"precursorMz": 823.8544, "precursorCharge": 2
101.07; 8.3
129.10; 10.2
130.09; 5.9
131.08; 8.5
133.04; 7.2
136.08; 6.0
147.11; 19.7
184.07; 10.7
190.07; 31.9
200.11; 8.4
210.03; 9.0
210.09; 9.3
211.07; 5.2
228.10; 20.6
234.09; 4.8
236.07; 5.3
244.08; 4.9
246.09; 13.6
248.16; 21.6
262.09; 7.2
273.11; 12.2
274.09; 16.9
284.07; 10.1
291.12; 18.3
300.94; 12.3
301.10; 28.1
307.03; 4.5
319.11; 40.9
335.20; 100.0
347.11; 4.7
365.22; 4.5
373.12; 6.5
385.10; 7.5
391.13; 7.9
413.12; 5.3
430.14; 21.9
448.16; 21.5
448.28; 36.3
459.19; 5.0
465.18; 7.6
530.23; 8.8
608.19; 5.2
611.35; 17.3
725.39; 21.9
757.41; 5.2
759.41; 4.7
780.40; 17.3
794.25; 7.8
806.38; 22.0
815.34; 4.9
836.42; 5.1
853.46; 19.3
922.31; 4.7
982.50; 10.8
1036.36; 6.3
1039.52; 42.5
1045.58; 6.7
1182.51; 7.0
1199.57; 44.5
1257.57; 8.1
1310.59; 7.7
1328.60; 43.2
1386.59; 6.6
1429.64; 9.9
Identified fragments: 101.07 imm Q, 129.10 y1-H2O, 130.09 y1-NH3, 133.04 imm C(cam), 136.08 imm Y, 147.11 y1, 190.07 a1, 248.16 y2, 291.12 a2, 301.10 b2-H2O, 319.11 b2, 335.20 y3, 347.11 internal EC(cam)G, 373.12 internal TEC(cam)-H2O, 391.13 internal TEC(cam), 430.14 b3-H2O, 448.16 b3, 448.28 y4, 608.19 b4, 611.35 y5, 725.39 y6, 794.25 b6, 815.34 precursor-NH3++, 836.42 y7-NH3, 853.46 y7, 922.31 b7, 982.50 y8, 1036.36 b8, 1039.52 y9, 1310.59 y11-H2O, 1328.60 y11, 1429.64 y12
Matches: {"(cam)-C(cam)TEC(cam)GEQNYISTK": "90%"}
Modifications: carbamidomethylation on the N-terminus, carbamidomethylation on C1 and carbamidomethylation on C4; Elemental formula: C65H103N19O27S2; Calculated monoisotopic mass: 1645.6712 Da; Share of listed intensity explained: 65%; Backbone bonds with an ion: 12 of 12; Protein: Large ribosomal subunit protein bL33 (rpmG, A0A1D2L7K7); Location: 9-21; Order taken from the database: none

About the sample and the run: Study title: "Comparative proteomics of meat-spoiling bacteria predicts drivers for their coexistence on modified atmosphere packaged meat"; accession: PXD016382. Recorded for this sample: material: bacterial cells; medium: meat simulation medium; time: exponential growth phase. enzyme=trypsin. Acquisition: HCD on Q Exactive HF-X.